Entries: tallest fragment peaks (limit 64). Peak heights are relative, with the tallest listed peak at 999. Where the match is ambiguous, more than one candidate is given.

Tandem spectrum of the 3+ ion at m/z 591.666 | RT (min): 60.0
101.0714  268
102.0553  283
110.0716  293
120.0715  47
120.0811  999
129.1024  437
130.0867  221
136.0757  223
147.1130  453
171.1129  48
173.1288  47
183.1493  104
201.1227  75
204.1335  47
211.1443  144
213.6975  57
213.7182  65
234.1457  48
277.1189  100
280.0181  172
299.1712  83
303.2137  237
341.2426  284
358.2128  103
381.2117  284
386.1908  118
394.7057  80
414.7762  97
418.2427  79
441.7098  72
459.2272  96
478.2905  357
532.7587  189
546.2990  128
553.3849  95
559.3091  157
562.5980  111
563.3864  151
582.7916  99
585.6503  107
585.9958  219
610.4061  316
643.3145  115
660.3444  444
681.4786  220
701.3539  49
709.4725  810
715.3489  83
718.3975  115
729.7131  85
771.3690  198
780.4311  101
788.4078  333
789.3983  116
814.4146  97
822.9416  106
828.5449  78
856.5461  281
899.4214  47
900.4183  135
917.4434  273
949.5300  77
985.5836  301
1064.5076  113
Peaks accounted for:
147.1130 y1 +K
303.2137 y2 +R
418.2427 y3 +D
546.2990 y4 +Q
660.3444 y5 +N
788.4078 y6 +Q
394.7057 y6²⁺
917.4434 y7 +E
459.2272 y7²⁺
1064.5076 y8 +F
532.7587 y8²⁺
171.1129 b2 +LG
553.3849 b5 +RLL
610.4061 b6 +G
709.4725 b7 +V
856.5461 b8 +F
985.5836 b9 +E
129.1024 y1-H2O
130.0867 y1-NH3
643.3145 y5-NH3
771.3690 y6-NH3
386.1908 y6-NH3²⁺
899.4214 y7-H2O
900.4183 y7-NH3
681.4786 a7
828.5449 a8
585.9958 precursor-NH3³⁺
277.1189 internal FE
101.0714 imm. Q
102.0553 imm. E
120.0811 imm. F
Putative IDs:
1. LGRLLGVFEQNQDRK: secure, 99%
Bonds covered: 11 of 14
Source protein: Diphosphoinositol polyphosphate phosphohydrolase 3-alpha (Nudt10, P0C027)
Protein positions: 76-90
Species: Mus musculus
Precursor neutral mass: 1771.976 Da
Stretches of unproven order: L1-G2, R3-L5

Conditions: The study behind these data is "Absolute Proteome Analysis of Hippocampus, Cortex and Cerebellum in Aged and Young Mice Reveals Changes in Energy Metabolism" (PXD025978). The origin of the sample is Mus musculus. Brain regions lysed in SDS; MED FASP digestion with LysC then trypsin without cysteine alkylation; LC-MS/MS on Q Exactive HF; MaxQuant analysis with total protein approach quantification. Recorded for this sample: strain: C57BL/10J; extract: SDS lysate, MED FASP LysC and trypsin digest. Digested with trypsin. Note that the data were acquired on Q Exactive HF with HCD fragmentation.